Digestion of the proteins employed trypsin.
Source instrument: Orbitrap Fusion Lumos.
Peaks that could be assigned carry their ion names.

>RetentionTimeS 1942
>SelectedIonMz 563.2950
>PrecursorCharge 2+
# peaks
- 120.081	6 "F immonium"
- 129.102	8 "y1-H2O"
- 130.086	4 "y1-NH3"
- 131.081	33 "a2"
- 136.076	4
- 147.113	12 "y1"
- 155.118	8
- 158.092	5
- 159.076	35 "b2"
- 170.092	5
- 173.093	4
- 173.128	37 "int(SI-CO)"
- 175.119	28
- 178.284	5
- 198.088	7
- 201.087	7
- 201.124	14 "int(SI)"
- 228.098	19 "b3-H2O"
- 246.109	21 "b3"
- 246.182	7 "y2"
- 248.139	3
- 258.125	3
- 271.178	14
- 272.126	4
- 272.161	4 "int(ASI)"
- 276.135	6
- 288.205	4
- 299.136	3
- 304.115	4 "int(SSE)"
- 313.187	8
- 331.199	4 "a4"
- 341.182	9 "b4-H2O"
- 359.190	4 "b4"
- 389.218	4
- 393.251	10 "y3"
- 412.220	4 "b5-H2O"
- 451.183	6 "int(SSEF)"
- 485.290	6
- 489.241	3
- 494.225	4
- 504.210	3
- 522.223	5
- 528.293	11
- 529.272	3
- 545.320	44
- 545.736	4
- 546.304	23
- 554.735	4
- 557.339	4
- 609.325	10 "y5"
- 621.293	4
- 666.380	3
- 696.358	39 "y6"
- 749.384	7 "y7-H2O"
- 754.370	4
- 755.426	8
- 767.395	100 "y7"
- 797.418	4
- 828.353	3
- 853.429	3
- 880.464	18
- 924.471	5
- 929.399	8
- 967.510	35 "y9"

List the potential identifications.
SASIASSEFVK (99%)

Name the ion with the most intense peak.
m/z 767.395 = y7; the last 7 residues (ASSEFVK), charge 1+.

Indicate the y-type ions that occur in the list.
y1, y2, y3, y5, y6, y7 and y9.

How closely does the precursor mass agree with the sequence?
Theory gives m/z 563.2930; the error is then +3.6 ppm.